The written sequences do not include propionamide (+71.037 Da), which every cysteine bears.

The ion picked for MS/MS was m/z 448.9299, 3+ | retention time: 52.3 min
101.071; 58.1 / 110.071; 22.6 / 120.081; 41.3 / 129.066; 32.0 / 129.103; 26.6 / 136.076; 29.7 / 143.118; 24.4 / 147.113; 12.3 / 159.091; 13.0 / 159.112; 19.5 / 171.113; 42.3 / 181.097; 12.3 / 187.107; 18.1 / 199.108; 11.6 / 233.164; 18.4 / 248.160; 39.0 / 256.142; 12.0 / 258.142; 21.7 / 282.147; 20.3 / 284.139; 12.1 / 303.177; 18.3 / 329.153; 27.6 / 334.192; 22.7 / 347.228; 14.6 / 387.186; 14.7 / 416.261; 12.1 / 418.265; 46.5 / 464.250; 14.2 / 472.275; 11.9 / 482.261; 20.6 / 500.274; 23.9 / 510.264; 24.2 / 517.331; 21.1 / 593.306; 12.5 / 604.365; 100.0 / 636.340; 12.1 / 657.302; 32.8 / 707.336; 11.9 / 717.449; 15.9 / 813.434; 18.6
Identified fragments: 101.071 [a2] | 129.066 [b2] | 129.103 [y1-H2O] | 147.113 [y1] | 248.160 [y2] | 258.142 [SVA internal] | 347.228 [y3] | 387.186 [PTTS internal] | 418.265 [y4] | 500.274 [PTTSL internal] | 517.331 [y5] | 604.365 [y6] | 717.449 [y7]
Candidates: {"GAPTTSLISVAVTK": "99%"}
Share of listed intensity explained: 44%
Bonds covered: 8 of 13
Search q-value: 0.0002
Protein match: Alpha-aminoadipic semialdehyde dehydrogenase (ALDH7A1, Q2KJC9)
Residues: 219-232

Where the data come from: Species: Bos taurus. Conditions of this sample: strain: German Holstein; material: kidney cortex and medulla; medium: total mixed ration, 15% crude protein. The digesting enzyme was trypsin. Instrument used: Q Exactive HF.